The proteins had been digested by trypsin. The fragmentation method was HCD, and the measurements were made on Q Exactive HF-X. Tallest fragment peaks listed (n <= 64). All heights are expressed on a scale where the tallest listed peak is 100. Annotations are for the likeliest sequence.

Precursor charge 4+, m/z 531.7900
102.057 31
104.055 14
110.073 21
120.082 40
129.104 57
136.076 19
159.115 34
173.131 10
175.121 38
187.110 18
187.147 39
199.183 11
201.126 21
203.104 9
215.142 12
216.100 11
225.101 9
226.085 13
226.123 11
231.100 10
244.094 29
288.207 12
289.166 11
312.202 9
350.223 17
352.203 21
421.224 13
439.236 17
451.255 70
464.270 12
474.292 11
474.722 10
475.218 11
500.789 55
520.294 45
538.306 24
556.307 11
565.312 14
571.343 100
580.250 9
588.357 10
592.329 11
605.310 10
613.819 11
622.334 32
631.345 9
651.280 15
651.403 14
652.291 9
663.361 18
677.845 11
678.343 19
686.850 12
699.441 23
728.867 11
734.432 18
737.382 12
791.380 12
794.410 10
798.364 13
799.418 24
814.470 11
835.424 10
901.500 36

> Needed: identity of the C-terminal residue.
R, arginine.

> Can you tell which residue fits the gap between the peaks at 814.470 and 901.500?
The gap is 87.030, which matches serine (S), residue mass 87.032.

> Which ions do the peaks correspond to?
175.121 is y1 +R, 288.207 is y2 +I, 474.292 is y3 +W, 571.343 is y4 +P, 699.441 is y5 +K, 350.223 is y5++, 814.470 is y6 +D, 901.500 is y7 +S, 451.255 is y7++, 500.789 is y8++ +V, 565.312 is y9++ +E, 622.334 is y10++ +N, 686.850 is y11++ +E, 737.382 is y12++ +T, 215.142 is b2 +TI, 352.203 is b3 +H, 439.236 is b4 +S, 538.306 is b5 +V, 556.307 is y9-H2O++, 613.819 is y10-NH3++, 677.845 is y11-H2O++, 678.343 is y11-NH3++, 728.867 is y12-NH3++, 421.224 is b4-H2O, 520.294 is b5-H2O, 734.432 is b7-H2O, 187.147 is a2, 159.115 is int. SV-CO, 187.110 is int. SV, 203.104 is int. TE-CO, 216.100 is int. EN-CO, 225.101 is int. HS, 226.085 is int. EN-H2O, 231.100 is int. TE, 244.094 is int. EN, 102.057 is immonium E, 110.073 is immonium H

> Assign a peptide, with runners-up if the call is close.
TIHSVLTENEVSDKPWIR
Match confidence: confident, 99%

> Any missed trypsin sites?
There are none.

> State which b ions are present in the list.
b2, b3, b4 and b5.

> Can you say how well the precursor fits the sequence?
Error in ppm: +14.0 (calculated m/z 531.7826).

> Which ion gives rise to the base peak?
That's y4 at m/z 571.343, in other words the last 4 residues (PWIR), charge 1+.